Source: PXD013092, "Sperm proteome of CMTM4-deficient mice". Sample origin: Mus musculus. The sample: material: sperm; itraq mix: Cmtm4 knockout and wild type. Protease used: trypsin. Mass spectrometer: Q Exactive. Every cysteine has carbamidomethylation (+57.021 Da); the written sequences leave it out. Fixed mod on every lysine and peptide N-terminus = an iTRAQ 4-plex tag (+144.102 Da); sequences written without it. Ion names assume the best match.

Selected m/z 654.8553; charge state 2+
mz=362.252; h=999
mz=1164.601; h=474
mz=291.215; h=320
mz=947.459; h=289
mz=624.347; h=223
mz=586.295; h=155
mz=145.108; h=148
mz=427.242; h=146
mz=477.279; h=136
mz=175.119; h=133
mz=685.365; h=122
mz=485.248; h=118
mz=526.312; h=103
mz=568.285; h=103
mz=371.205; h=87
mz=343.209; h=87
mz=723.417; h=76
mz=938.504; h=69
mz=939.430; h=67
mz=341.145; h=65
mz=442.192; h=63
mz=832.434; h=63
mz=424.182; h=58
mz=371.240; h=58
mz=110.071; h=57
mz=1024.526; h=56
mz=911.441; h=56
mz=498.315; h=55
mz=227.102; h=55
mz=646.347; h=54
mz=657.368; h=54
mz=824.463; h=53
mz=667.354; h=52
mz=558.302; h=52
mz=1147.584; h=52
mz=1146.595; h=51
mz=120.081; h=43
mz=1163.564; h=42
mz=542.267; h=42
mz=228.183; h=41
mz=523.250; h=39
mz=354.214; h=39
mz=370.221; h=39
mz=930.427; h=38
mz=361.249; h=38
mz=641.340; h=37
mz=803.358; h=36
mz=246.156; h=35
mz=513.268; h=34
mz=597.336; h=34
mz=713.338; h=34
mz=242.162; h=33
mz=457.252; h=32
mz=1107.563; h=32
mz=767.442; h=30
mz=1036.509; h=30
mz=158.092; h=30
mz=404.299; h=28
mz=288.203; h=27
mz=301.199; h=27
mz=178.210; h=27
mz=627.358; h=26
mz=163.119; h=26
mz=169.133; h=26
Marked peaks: 120.081 [immonium F]; 145.108 [cleaved tag]; 242.162 [b1]; 291.215 [y1]; 343.209 [a2]; 362.252 [y2]; 371.205 [b2]; 457.252 [a3]; 477.279 [y3]; 485.248 [b3]; 558.302 [a4]; 568.285 [b4-H2O]; 586.295 [b4]; 624.347 [y4]; 646.347 [precursor-NH3 2+]; 657.368 [a5]; 667.354 [b5-H2O]; 685.365 [b5]; 723.417 [y5]; 824.463 [y6]; 832.434 [b6]; 930.427 [b7-NH3]; 938.504 [y7]; 947.459 [b7]
Proposed sequence: PENTVFDAK
How sure: 99%
Elemental formula: C53[13C]6H93N13[15N]2O18; Theoretical neutral mass: 1307.6965 Da; Backbone bonds with an ion: 8 of 8; Protein match: Endoplasmic reticulum chaperone BiP (Hspa5, P20029); Protein's organism: Mus musculus; Observed mass: 1307.696 Da; Cleavage: one end was not made by the enzyme; Order taken from the database: none